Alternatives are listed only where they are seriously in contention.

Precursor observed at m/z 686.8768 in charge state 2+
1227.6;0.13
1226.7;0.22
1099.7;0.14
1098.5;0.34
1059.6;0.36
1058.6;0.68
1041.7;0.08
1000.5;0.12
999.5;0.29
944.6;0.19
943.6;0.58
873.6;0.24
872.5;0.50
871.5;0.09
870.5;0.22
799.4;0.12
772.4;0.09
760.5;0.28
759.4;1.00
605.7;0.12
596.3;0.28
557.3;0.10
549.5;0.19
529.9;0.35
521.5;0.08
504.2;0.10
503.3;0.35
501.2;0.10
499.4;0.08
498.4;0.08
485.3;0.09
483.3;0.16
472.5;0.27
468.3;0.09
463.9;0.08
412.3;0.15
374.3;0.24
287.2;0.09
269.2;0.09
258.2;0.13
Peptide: GSGIDALK[Carbamidomethyl]AEVQK (prob. 90%)
Mods: carbamidomethylation on K8
Formula: C58H101N17O21
Calculated mass: 1371.7358 Da
Mass error: +2.4 ppm
Protein: Small ribosomal subunit protein uS3 (rpsC, Q6MJ20)
Protein positions: 81-93
Organism: Bdellovibrio bacteriovorus
Fragment assignments:
  374.3 y3
  503.3 y4
  759.4 y6
  872.5 y7
  943.6 y8
  472.5 y8^2+
  1058.6 y9
  529.9 y9^2+
  501.2 b6
  799.4 b8
  870.5 b9
  999.5 b10
  1098.5 b11
  1226.7 b12
  258.2 y2-NH3
  485.3 y4-H2O
  557.3 y5-NH3
  1041.7 y9-NH3
  412.3 b5-H2O
  483.3 b6-H2O
  596.3 b7-H2O
  287.2 a4
  504.2 y4 M+1
  760.5 y6 M+1
  871.5 b9 M+1
  873.6 y7 M+1
  944.6 y8 M+1
  1000.5 b10 M+1
  1059.6 y9 M+1
  1227.6 b12 M+1

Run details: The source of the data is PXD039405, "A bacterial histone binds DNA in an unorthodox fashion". Recorded for this sample: organism: Bdellovibrio bacteriovorus; material: cells; extract: sucrose gradient top fraction (soluble cytosolic proteins); method: LTQ Orbitrap Velos, CID, 120 min stepped gradient. Peptides were generated by digestion with trypsin. Dissociation method: CID. Expect fragment mass errors of up to 0.5 m/z.